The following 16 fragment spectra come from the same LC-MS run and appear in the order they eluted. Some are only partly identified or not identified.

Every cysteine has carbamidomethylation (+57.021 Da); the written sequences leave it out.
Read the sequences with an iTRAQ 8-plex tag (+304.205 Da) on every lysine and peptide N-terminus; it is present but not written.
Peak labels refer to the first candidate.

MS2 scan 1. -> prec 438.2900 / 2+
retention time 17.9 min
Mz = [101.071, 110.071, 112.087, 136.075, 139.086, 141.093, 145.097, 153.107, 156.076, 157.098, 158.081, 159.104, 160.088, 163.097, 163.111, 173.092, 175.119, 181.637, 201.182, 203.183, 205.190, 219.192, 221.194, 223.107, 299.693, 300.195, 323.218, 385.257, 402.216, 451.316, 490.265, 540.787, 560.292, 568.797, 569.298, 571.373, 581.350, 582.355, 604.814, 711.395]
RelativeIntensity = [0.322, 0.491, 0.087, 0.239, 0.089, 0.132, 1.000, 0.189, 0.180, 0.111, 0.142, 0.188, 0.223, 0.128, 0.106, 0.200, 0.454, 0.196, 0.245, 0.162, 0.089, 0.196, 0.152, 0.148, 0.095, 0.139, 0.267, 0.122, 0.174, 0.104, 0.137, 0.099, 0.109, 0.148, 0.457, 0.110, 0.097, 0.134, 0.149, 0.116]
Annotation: no assignments
Possible identities: no reliable match

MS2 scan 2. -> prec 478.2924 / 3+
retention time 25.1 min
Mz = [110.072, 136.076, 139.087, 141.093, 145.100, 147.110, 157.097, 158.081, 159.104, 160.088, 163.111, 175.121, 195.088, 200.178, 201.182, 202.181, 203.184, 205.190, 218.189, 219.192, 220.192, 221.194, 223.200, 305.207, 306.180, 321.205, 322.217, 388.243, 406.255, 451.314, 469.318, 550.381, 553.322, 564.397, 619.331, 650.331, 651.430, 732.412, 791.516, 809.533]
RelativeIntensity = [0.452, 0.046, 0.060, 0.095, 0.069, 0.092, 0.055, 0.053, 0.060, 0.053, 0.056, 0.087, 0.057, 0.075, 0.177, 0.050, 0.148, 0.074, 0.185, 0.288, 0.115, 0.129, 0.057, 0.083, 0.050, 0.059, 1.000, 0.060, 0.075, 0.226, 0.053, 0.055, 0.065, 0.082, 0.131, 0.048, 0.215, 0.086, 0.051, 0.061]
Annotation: imm(H) 110.072, a1 406.255, y1 451.314, y2 564.397, b3 619.331, b4 732.412
Possible identities:
  EGQIHIK: 45%
  anything else: 55%

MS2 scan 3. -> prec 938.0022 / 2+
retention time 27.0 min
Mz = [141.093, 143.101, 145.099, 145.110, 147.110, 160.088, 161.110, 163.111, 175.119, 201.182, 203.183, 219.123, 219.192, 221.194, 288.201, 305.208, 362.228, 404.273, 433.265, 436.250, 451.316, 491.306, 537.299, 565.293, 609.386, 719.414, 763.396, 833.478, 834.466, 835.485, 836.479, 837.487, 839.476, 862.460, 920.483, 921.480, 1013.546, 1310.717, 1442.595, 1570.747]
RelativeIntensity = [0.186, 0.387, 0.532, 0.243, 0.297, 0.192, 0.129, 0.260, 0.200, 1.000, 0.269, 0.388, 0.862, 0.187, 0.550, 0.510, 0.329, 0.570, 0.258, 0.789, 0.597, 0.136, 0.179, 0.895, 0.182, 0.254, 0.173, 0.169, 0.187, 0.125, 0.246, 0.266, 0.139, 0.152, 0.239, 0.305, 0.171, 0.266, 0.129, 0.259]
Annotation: b1 436.250, y1 451.316, a2 537.299, b2 565.293, y3 609.386, b4 763.396, a5 834.466, y5 839.476, b5 862.460, y7 1013.546, y10 1310.717
Possible identities:
  MEPTVSSTEASK: 95%
Molecular formula: C65[13C]14H135N19[15N]2O28S
Protein: Protein CASC3 (C7M84_022640, A0A3R7PET7)

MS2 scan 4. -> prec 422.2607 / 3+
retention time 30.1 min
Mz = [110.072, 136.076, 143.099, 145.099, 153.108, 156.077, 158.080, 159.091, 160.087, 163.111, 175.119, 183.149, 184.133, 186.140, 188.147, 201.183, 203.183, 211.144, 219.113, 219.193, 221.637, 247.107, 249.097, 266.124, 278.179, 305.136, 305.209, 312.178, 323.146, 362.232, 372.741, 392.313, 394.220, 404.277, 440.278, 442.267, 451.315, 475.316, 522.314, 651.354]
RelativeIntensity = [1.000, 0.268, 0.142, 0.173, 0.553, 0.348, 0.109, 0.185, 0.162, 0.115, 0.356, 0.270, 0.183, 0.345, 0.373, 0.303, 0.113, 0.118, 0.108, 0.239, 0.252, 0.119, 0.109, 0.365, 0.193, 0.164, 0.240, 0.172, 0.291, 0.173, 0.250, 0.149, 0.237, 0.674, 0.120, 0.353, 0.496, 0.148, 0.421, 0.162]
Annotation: imm(H) 110.072, y1 175.119, y2 312.178, b1 404.277, y4 522.314, y5 651.354
Possible identities:
  VPIEPIHR: 80%
  anything else: 20%

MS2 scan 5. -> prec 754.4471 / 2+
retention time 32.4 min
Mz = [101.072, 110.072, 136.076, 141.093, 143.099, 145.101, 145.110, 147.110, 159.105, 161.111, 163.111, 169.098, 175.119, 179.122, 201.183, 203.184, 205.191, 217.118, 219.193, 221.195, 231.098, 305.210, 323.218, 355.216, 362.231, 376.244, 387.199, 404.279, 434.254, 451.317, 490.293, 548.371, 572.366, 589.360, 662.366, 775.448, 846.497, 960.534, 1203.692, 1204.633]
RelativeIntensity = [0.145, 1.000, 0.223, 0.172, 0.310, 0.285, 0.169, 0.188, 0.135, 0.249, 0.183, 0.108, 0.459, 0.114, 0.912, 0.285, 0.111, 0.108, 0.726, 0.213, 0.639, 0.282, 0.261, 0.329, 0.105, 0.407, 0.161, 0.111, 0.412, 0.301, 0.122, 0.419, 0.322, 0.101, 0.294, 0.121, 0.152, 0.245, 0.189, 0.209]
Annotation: b1 434.254, y1 451.317, y2 548.371, b3 662.366, b4 775.448, b5 846.497, b6 960.534
Possible identities:
  EIDLANPK: 90%
Molecular formula: C53[13C]14H114N16[15N]2O20
Protein: DNA repair nuclease/redox regulator APEX1 (C7M84_013109, A0A3R7QIQ1)

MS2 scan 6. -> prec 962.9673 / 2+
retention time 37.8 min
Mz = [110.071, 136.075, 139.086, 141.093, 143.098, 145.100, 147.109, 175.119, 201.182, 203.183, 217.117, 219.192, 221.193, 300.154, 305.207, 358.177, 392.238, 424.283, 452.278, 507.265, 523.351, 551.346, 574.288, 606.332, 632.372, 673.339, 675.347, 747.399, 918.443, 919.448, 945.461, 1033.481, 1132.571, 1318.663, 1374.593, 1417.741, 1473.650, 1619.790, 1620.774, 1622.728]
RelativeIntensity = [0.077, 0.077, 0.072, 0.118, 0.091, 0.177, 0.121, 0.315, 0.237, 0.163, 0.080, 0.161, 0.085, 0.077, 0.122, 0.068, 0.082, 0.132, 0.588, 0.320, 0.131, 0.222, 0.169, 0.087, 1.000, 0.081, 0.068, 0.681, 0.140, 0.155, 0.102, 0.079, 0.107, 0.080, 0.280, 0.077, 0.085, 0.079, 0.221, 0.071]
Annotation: y1 175.119, a1 424.283, b1 452.278, a2 523.351, b2 551.346, y8 918.443, y8 iso1 919.448, y9 1033.481, y12 1374.593, y13 1473.650
Possible identities:
  FVPEDDTCLASPNR: 75%
  anything else: 25%

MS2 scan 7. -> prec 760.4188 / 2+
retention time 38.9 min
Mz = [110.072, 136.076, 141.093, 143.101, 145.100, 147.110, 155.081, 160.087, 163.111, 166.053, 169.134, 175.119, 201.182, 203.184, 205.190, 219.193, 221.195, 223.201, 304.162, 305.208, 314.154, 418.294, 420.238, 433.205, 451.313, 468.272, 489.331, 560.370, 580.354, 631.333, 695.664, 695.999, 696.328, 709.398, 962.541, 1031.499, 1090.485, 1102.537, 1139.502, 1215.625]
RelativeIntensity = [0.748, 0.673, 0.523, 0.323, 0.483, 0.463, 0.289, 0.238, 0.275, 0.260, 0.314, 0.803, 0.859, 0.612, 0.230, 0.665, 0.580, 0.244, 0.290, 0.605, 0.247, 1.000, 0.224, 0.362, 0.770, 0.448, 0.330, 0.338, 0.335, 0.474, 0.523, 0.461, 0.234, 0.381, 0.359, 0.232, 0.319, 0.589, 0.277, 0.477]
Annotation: y1 175.119, y2 304.162, b1 418.294, y3 433.205, b2 489.331, b3 560.370, y9 1031.499, y10 1102.537
Possible identities:
  LAAITTPDEER: 85%
  anything else: 15%
Molecular formula: C58[13C]7H110N17[15N]O23
Protein: Endothelin-converting enzyme (C7M84_010619, A0A423T3I3)

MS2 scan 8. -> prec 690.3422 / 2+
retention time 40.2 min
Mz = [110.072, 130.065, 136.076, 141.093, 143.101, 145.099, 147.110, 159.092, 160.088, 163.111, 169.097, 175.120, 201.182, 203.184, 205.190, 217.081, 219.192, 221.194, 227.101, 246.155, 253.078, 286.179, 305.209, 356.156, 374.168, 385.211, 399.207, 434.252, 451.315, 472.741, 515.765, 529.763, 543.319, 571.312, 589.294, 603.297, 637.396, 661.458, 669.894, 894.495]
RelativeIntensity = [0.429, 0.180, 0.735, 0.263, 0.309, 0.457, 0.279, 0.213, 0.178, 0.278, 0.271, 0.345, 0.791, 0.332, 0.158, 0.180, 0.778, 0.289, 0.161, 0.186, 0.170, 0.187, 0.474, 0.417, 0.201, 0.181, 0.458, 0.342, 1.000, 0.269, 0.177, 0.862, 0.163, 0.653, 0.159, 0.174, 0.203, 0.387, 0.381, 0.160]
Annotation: no assignments
Possible identities: unassigned

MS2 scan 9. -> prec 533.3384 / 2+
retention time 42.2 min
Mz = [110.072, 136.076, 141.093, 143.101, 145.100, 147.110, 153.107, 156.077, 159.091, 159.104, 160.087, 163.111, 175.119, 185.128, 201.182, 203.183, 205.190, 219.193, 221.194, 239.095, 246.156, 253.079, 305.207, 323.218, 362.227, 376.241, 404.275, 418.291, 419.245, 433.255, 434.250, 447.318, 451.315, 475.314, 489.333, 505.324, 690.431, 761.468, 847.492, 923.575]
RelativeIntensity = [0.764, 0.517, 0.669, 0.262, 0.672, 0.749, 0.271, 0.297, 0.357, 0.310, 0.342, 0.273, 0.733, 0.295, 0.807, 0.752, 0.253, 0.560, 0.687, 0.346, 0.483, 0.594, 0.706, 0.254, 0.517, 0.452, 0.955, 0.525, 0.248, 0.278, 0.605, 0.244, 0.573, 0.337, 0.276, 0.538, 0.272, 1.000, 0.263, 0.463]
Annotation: y1 175.119, b1 404.275, a2 447.318, b2 475.314
Possible identities:
  VAIVFGR: 35%
  ALVFVGR: 10%
  anything else: 55%

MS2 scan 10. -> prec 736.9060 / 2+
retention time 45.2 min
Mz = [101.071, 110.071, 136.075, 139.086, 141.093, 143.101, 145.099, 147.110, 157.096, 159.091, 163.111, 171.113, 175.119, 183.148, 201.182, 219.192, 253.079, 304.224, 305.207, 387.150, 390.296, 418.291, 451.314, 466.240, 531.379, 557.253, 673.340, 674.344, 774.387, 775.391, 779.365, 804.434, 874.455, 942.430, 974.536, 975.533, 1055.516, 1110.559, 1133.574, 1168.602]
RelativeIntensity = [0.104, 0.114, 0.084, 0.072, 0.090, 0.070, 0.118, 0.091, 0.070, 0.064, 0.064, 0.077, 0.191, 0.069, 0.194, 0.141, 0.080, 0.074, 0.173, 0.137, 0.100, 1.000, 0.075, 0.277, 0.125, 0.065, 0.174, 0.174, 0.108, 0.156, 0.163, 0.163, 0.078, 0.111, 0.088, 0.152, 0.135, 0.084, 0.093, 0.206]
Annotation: imm(Y) 136.075, y1 175.119, a1 390.296, b1 418.291, y4 466.240, b2 531.379, y7 779.365, y8 942.430, y9 1055.516
Possible identities:
  LLYPTDSFGR: 80%
  anything else: 20%

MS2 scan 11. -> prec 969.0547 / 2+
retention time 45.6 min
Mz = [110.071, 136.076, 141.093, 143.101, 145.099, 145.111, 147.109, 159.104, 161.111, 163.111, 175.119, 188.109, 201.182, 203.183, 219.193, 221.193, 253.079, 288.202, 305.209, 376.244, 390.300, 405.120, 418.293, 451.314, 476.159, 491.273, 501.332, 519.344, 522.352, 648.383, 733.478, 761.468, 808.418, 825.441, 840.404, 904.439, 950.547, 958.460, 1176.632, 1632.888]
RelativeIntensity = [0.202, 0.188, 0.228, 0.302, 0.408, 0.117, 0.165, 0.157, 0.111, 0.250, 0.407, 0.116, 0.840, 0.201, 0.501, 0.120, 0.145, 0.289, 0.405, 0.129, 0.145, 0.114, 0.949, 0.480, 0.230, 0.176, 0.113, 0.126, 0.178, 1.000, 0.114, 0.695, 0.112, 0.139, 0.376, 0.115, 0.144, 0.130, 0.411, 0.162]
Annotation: cleaved tag 305.209, a1 390.300, b1 418.293, y1 451.314, b2-18 501.332, b2 519.344, y2 522.352, b3 648.383, b4 761.468, y6 950.547, y8 1176.632
Possible identities:
  LTEIPEGLEEAK: 95%
Molecular formula: C72[13C]14H145N19[15N]2O28
Protein: Flightless-I (C7M84_022357, S4VUL7)

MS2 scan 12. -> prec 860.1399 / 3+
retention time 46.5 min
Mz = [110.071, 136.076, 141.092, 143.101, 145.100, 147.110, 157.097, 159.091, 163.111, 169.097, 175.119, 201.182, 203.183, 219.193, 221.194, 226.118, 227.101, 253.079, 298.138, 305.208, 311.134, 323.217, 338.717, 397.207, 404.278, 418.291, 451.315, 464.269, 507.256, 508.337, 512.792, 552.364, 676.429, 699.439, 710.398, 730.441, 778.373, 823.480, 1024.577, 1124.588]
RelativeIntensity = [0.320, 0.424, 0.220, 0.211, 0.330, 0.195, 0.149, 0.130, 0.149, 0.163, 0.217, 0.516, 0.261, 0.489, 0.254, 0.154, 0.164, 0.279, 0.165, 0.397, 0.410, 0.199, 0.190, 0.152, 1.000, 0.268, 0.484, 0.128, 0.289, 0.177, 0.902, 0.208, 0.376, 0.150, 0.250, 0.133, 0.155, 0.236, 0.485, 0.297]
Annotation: internal PEA 298.138, b1 404.278, y1 451.315, y5^2+ 464.269, y6^2+ 512.792, y2 552.364, y3 699.439, b4 730.441, y6 1024.577
Possible identities:
  VPQTPTSPEALEPPMFTK: 90%
Molecular formula: C103[13C]14H188N26[15N]2O34S

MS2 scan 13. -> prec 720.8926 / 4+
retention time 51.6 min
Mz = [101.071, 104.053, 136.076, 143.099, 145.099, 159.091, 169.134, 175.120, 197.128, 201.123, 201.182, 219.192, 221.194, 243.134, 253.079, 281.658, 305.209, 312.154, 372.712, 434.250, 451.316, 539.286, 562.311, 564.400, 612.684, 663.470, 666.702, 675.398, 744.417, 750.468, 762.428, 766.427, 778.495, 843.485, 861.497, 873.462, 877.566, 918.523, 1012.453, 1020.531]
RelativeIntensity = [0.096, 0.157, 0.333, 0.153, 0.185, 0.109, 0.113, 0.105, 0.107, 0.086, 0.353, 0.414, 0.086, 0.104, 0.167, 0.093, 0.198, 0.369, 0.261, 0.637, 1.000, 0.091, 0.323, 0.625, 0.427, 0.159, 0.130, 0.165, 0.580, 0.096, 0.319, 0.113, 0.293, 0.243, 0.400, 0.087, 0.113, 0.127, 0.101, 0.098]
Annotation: imm(Q) 101.071, imm(M) 104.053, internal VP-28 169.134, internal VP 197.128, internal LS 201.123, internal PVD 312.154, b1 434.250, y1 451.316, b2 562.311, y2 564.400, y3 663.470, b3 675.398, b4-18 744.417, b4 762.428, y4 778.495, b5-18 843.485, b5 861.497, y5 877.566
Possible identities:
  EQLSVPVDINSEEQMVDVIK: 99%
Molecular formula: C111[13C]14H210N30[15N]2O42S
Protein: T-complex protein 1 subunit gamma (C7M84_004987, A0A3R7MH58)

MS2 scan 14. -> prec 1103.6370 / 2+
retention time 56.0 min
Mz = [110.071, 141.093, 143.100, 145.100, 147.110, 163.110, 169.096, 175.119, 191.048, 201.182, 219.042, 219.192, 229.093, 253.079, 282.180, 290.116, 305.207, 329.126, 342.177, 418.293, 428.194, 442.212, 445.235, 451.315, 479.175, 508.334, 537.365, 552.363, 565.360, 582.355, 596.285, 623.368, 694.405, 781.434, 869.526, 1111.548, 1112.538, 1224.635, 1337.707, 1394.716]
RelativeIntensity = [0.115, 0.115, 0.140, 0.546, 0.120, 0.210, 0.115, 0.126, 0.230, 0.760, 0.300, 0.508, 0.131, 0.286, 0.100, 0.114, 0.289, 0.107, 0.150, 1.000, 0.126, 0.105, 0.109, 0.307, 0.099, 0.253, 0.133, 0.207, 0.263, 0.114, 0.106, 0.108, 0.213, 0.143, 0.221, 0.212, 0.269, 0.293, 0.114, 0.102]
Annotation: b1 418.293, y1 451.315, a2 537.365, y2 552.363, b2 565.360, b3 694.405, b4 781.434, y5 869.526, b7 1111.548, b8 1224.635, b9 1337.707, b10 1394.716
Possible identities:
  LFESNSELIGLFTK: 95%
Molecular formula: C88[13C]14H164N22[15N]2O29
Protein: Neuroglobin (Ngb, A0A221SE84)

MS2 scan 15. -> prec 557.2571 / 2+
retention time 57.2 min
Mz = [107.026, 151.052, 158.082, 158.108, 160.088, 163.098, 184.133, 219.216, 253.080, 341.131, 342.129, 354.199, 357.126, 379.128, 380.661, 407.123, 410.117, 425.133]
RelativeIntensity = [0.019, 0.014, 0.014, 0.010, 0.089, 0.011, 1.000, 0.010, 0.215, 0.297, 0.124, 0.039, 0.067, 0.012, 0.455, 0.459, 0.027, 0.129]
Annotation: no assignments
Possible identities: no peptide assigned

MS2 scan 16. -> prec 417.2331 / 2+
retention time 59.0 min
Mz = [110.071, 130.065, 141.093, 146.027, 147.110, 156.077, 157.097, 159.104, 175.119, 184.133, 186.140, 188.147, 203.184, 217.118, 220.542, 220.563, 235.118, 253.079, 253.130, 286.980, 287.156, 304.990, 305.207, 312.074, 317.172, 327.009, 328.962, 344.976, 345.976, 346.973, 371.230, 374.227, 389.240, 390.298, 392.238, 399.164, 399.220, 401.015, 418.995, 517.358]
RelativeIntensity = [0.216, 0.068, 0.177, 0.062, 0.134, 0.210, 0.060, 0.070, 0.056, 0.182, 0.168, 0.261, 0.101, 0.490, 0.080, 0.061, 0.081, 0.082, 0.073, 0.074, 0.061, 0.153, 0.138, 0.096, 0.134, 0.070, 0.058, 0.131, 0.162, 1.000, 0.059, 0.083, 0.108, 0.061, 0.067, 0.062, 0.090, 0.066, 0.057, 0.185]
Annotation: no assignments
Possible identities: not identified

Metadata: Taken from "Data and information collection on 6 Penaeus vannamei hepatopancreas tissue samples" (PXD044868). This sample is of Penaeus vannamei origin. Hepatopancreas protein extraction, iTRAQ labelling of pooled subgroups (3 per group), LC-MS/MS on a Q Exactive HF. The sample: material: hepatopancreas; treatment: white spot syndrome virus infection; time: 12 h post infection. Proteins were digested with trypsin. MS/MS acquired on Q Exactive HF.